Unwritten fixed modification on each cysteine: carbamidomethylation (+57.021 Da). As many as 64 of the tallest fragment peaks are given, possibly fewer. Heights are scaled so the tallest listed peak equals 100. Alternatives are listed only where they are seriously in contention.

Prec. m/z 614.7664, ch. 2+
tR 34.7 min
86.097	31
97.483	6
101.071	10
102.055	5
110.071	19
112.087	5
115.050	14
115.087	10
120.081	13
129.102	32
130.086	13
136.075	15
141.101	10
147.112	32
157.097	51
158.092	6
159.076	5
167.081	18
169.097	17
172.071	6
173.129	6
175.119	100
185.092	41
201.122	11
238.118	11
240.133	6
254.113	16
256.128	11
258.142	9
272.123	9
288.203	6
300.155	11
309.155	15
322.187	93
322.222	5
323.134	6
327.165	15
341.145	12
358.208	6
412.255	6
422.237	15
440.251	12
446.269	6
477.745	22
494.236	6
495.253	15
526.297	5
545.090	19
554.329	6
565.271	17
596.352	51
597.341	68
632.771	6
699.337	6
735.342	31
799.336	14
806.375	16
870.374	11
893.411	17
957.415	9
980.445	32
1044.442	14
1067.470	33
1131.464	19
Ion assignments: 175.119: y1, 322.187: y2, 494.236: y4, 565.271: y5, 799.336: y7, 870.374: y8, 957.415: y9, 1044.442: y10, 1131.464: y11, 185.092: b2, 272.123: b3, 158.092: y1-NH3, 735.342: y7-CH4SO, 806.375: y8-CH4SO, 893.411: y9-CH4SO, 980.445: y10-CH4SO, 1067.470: y11-CH4SO, 167.081: b2-H2O, 254.113: b3-H2O, 341.145: b4-H2O, 157.097: a2, 112.087: R-NH3 immonium, 120.081: F immonium
Peptide call: PSSSASM[Oxidation]AGDFR
Conf.: very strong, 99%
PTMs: oxidation on M7
Theoretical neutral mass: 1227.5190 Da
Bonds covered: 9 of 11
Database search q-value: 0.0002
Organism: Mus musculus
Observed mass: 1227.518 Da
Residues the ladder does not order: S6-M7, G9-D10

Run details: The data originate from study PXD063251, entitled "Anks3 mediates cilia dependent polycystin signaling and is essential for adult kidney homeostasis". The biological source of the sample is Mus musculus. Recorded for this sample: strain: Pkd1 flox/flox; Pax8rtTA; TetOCre; material: primary kidney cell culture; extract: anti-Anks3 immunoprecipitate, 75 kDa gel band. The protease here was trypsin. Instrument of acquisition: Q Exactive Plus.